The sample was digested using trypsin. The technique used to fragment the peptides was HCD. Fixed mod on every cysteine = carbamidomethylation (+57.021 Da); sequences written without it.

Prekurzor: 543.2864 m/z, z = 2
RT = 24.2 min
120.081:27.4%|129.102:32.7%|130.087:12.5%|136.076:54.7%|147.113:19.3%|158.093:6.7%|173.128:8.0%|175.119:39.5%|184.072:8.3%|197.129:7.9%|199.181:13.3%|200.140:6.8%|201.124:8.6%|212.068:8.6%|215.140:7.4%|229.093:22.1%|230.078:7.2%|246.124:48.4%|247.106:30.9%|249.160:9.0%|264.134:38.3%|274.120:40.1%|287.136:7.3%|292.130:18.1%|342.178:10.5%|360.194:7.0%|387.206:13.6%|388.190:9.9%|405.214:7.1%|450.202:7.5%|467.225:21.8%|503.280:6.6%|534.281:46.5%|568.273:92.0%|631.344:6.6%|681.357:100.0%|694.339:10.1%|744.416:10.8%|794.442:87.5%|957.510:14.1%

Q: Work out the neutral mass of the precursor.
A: In daltons, 1084.558, from (m/z − 1.00728) × 2.

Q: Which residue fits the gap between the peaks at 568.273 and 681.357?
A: Delta = 113.084; match: leucine or isoleucine (L/I) (residue mass 113.084).

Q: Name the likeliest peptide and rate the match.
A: QYIITYER 99%

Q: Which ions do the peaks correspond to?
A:
mz,ion
175.119,y1
467.225,y3
568.273,y4
681.357,y5
794.442,y6
957.510,y7
292.130,b2
405.214,b3
158.093,y1-NH3
287.136,y2-NH3
450.202,y3-NH3
274.120,b2-H2O
387.206,b3-H2O
388.190,b3-NH3
264.134,a2
534.281,precursor-H2O^2
197.129,internal IT-H2O
215.140,internal IT
136.076,imm(Y)

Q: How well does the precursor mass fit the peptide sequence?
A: Theoretical m/z 543.2849; mass error +2.7 ppm.

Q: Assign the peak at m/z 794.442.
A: m/z 794.442 is due to y6, that is, the last 6 residues (IITYER), charge 1+.

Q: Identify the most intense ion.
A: The peak at m/z 681.357 is y5: the last 5 residues (ITYER), charge 1+.